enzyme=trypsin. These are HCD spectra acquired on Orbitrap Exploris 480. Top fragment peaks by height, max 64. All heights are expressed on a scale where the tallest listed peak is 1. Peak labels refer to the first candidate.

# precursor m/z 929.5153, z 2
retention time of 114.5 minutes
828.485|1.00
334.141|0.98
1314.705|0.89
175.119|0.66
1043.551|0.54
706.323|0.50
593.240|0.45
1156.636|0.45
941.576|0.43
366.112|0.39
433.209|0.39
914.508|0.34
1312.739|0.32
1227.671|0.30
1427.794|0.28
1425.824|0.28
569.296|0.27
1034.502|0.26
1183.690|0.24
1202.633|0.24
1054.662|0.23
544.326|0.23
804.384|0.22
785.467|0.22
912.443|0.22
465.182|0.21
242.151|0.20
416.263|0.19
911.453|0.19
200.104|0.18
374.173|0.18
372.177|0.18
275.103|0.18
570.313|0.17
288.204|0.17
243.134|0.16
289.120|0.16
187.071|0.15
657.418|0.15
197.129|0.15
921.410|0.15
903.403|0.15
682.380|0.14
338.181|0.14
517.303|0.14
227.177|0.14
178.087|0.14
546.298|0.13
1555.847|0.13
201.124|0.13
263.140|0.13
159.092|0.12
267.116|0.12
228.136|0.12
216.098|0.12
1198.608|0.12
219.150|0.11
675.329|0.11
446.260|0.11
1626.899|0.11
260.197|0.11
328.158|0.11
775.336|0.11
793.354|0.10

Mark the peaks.
187.071 [b2] | 260.197 [y2] | 334.141 [b3] | 372.177 [int LEE] | 433.209 [b4] | 446.260 [y4] | 517.303 [y5] | 546.298 [b5] | 569.296 [int PTLAAD] | 675.329 [b6] | 804.384 [b7] | 828.485 [y8] | 941.576 [y9] | 1054.662 [y10] | 1183.690 [y11] | 1312.739 [y12] | 1425.824 [y13]

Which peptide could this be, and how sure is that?
DAFVLEEILPTLAADLK
Confidence in the match: high, 99%

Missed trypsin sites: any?
No missed cleavages.